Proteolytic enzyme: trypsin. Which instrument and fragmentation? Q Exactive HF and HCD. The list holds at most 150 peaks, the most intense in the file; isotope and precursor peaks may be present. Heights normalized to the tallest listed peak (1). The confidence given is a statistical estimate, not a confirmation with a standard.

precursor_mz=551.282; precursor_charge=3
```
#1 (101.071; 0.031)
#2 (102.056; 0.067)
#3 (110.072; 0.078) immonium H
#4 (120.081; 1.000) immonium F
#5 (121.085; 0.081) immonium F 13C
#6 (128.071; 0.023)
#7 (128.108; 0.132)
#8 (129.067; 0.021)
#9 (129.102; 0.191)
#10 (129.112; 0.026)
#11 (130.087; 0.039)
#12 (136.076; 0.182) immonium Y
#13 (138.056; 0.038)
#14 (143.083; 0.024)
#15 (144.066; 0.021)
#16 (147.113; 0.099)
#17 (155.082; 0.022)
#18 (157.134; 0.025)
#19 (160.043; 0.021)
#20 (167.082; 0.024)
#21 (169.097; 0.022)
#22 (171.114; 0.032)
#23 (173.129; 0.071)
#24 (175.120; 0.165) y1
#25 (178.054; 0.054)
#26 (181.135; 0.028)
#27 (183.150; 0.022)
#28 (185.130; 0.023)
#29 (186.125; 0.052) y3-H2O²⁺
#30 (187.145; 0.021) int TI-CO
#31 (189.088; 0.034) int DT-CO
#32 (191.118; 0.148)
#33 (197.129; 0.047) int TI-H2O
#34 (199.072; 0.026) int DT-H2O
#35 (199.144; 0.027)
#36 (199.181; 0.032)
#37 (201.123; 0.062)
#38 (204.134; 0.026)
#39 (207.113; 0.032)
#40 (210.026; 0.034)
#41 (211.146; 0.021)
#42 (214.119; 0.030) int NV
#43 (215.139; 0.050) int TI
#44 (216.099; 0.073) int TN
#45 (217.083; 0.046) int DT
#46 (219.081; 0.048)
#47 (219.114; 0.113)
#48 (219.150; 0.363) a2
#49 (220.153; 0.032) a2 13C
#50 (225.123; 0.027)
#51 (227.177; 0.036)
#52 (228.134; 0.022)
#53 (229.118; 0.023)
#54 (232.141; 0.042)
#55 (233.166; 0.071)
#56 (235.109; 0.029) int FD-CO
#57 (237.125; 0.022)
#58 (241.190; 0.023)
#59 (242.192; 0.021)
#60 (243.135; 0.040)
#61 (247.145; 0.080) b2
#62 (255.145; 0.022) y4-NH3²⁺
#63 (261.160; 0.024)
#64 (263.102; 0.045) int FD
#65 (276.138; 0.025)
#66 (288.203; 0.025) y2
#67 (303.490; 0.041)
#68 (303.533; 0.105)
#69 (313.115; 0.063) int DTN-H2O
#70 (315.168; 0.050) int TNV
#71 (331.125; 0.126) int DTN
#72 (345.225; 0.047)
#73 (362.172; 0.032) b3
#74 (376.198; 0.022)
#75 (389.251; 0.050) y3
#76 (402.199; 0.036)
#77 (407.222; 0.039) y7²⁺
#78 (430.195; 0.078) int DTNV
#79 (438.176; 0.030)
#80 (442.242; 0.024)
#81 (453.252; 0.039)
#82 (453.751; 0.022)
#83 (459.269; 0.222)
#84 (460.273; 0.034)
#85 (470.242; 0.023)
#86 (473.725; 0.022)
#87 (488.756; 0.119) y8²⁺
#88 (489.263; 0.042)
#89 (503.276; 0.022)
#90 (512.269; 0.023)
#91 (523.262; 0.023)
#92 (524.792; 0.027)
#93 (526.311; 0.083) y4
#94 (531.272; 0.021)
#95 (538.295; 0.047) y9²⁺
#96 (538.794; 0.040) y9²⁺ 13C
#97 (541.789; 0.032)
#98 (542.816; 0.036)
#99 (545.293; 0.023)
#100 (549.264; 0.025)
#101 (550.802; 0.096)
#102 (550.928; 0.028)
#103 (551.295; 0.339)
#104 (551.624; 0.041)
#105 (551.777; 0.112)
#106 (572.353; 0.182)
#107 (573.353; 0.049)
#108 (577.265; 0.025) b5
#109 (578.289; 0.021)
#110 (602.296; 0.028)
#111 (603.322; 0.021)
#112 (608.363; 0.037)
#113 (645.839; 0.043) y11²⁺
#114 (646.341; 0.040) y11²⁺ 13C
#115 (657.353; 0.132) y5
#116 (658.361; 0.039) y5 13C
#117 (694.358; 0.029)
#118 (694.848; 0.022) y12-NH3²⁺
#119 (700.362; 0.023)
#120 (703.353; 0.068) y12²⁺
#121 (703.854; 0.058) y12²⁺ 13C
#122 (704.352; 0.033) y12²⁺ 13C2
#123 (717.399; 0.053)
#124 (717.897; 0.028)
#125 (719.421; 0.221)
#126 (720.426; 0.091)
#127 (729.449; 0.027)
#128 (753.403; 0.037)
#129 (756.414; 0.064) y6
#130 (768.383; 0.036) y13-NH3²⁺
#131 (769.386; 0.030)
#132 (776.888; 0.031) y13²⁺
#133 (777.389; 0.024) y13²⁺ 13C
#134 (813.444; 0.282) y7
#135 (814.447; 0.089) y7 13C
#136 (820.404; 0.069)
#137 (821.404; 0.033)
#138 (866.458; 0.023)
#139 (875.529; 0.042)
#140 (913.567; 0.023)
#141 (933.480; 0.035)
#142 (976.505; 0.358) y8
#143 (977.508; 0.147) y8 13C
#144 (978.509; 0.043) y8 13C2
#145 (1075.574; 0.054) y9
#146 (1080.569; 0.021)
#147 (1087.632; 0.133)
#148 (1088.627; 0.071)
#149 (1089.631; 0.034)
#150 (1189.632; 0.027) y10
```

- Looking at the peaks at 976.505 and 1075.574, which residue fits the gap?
  A gap of 99.069 fits valine (V), residue mass 99.068.

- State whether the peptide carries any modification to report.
  Modifications to report: none.

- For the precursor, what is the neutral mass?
  That works out to 1650.824 Da: (m/z − 1.00728) × 3.

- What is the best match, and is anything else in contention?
  VFDTNVYGVMHTIR (very strong)

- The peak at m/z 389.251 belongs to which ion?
  m/z 389.251 corresponds to y3, i.e. the last 3 residues (TIR), charge 1+.